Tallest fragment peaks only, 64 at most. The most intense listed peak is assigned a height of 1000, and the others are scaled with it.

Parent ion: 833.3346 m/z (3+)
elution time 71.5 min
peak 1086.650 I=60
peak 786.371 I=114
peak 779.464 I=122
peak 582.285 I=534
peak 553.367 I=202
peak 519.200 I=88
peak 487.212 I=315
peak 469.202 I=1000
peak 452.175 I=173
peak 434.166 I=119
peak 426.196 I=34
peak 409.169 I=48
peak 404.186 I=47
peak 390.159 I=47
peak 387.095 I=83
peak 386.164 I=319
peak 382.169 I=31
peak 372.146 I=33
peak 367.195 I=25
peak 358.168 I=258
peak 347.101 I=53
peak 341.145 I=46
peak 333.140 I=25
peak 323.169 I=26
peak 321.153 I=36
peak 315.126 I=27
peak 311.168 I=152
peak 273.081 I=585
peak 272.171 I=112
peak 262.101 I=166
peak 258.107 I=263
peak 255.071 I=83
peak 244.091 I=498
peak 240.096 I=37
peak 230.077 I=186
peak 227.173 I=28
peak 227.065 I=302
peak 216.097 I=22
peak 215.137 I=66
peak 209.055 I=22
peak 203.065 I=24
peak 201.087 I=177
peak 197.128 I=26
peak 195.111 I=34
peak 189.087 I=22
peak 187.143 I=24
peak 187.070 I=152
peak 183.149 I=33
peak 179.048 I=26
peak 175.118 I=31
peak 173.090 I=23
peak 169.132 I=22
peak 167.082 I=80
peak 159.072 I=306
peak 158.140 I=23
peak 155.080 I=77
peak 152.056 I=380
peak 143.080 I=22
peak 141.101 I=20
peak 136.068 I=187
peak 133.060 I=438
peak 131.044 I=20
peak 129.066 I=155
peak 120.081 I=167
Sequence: (+43.01)-DNLTLWTSDSAGEEC(+57.02)DAAEGAEN, probability 0.40
Measured neutral mass: 2496.982 Da
Peak assignments: {"b4-H2O": 469.202, "b2": 273.081, "b5-H2O": 582.285, "y2-H2O": 244.091, "y1": 133.060, "b3": 386.164, "b4": 487.212, "internal AGE": 258.107, "a3": 358.168, "internal AE": 201.087, "y2": 262.101, "internal AG": 129.066, "internal GE": 187.070, "b6": 786.371, "y5": 519.200, "b2-H2O": 255.071, "internal LT": 215.137, "internal C(+57.02)DA": 347.101, "y4": 390.159, "internal AGE-H2O": 240.096, "y4-H2O": 372.146, "y3-H2O": 315.126, "internal LT-H2O": 197.128, "y3": 333.140, "internal SD": 203.065, "internal LT-CO": 187.143, "internal AE-CO": 173.090, "internal TS": 189.087, "internal SAG": 216.097, "internal AA": 143.080, "a1": 131.044}

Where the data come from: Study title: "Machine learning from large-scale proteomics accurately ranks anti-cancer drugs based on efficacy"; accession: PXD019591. The sample originates from Homo sapiens. Sample details: material: cancer cell line. Proteolysis: trypsin. Analysis was carried out on Q Exactive Plus.